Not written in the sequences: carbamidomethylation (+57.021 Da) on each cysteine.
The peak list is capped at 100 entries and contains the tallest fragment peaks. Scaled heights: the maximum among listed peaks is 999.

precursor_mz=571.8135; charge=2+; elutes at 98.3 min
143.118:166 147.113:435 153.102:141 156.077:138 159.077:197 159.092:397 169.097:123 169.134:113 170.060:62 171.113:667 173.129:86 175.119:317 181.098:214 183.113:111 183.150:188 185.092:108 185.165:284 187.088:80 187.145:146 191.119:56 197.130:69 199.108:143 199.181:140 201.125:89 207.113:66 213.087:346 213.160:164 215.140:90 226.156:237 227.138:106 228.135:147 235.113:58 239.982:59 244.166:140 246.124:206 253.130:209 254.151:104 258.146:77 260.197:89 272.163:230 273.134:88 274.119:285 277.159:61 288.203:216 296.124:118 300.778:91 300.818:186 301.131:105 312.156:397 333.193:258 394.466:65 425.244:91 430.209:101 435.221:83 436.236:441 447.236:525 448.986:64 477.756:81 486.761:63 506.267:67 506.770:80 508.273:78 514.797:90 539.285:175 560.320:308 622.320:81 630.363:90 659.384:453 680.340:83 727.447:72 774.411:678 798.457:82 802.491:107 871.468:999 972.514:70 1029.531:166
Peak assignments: 871.468 is y7 | 774.411 is y6 | 171.113 is b2 | 447.236 is y3 | 659.384 is y5 | 436.236 is y7^2+ | 147.113 is y1 | 159.092 is W immonium | 312.156 is internal-PDV | 213.087 is internal-PD | 560.320 is y4 | 185.165 is internal-VI-CO | 333.193 is y2 | 272.163 is b3 | 181.098 is internal-TP-H2O | 159.077 is internal-GT | 539.285 is internal-PDVIN | 1029.531 is y9 | 143.118 is a2 | 213.160 is internal-VI | 228.135 is internal-IN | 199.108 is internal-TP | 153.102 is b2-H2O | 244.166 is a3 | 185.092 is internal-PD-CO | 301.131 is internal-NW | 254.151 is b3-H2O | 430.209 is y3-NH3 | 273.134 is internal-NW-CO | 477.756 is y8-H2O^2+ | 506.770 is y9-H2O^2+ isotope | 972.514 is y8 | 506.267 is y9-H2O^2+ | 486.761 is y8^2+
Match: LGTPDVINWK (confidence 0.99)
Formula: C53H83N13O15
Share of listed intensity explained: 65%
Bond coverage: 9 of 9
From protein: Glycine N-acyltransferase-like protein (Glyatl1, B1H250)
Residues: 89-98
Species: Rattus norvegicus
Neutral mass: 1141.612 Da

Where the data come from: Sample origin: Rattus norvegicus. The sample: strain: Sprague-Dawley; material: liver; treatment: none (standard diet alone); dose: 0 mg/kg body weight; medium: standard diet; time: 12 weeks. enzyme=trypsin. MS2 spectra: HCD, acquired on Q Exactive.